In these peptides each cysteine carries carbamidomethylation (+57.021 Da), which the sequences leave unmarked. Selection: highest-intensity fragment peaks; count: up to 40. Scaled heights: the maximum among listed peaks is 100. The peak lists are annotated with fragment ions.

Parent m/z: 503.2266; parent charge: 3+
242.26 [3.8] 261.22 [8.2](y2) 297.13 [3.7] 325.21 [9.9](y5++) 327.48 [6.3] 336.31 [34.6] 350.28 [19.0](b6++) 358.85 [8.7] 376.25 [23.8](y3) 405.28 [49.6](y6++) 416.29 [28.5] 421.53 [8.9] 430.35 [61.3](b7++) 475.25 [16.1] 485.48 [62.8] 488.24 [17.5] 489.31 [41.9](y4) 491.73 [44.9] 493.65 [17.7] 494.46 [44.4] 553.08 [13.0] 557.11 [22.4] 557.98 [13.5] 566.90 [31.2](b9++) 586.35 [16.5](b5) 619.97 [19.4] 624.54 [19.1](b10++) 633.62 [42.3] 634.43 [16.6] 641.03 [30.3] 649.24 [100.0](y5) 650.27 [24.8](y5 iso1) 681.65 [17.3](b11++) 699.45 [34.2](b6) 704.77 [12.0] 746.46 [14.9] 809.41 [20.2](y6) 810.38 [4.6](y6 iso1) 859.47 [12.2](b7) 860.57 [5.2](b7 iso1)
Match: GVHYEICCIDNK
Posterior probability: 0.99
Chemical formula: C63H98N18O21S2
Monoisotopic mass: 1506.6595 Da
Cleavages seen: 7 of 11
Protein match: Spermidine/putrescine import ATP-binding protein PotA (potA, Q99V03)
Location: 301-312
Protein's organism: Staphylococcus aureus
Order not shown by the fragments: G1-E5

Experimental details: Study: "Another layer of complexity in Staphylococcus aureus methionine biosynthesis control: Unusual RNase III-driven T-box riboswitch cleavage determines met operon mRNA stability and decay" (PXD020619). This one is from Staphylococcus aureus subsp. aureus str. Newman. Sample conditions: strain: Newman; material: cells; medium: chemically defined medium without methionine; treatment: methionine addition after methionine deprivation; dose: 10 mM methionine. Protease: trypsin. Fragment tolerance: 0.5 m/z.